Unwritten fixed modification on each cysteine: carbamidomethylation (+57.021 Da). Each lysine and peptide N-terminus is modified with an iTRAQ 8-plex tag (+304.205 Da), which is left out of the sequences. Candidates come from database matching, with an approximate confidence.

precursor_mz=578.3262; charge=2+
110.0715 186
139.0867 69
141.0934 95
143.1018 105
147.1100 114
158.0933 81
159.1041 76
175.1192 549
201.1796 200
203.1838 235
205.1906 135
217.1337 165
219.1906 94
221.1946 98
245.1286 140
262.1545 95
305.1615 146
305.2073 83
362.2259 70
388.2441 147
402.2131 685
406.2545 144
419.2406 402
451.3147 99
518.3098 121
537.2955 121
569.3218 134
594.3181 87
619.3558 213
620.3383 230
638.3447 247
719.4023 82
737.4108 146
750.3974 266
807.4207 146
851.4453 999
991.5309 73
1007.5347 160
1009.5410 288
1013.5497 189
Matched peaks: y1 +R (175.1192); y3 +PF (419.2406); y4 +V (518.3098); y5 +T (619.3558); y6 +M (750.3974); b1 +T (406.2545); b2 +M (537.2955); b3 +T (638.3447); b4 +V (737.4108); y1-NH3 (158.0933); y2-NH3 (305.1615); y3-NH3 (402.2131); b3-H2O (620.3383); b4-H2O (719.4023); precursor-H2O(2+) (569.3218); int. PF-CO (217.1337); int. PF (245.1286)
Possible identities:
* TMTVPFR (confidence 98%)
Modified residues: only the fixed ones
Error: -4.0 ppm
Share of listed intensity explained: 50%
Bonds covered: 5 of 6
Precursor neutral mass: 1154.638 Da
Order not shown by the fragments: P5-F6

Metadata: Sample source (organism): Sus scrofa domesticus. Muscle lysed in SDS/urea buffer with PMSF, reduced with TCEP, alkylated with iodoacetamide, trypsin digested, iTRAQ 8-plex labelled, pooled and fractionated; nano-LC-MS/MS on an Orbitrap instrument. The sample: run type: fraction series; strain: Duroc x Landrace x Large White crossbred; material: longissimus dorsi skeletal muscle; multiplexed diets: control (1.31% lysine), lysine deficiency (0.83% lysine), lysine rescue, pooled reference; fraction: 10. Proteins were proteolysed with trypsin. Run on Orbitrap Fusion, fragmented with HCD.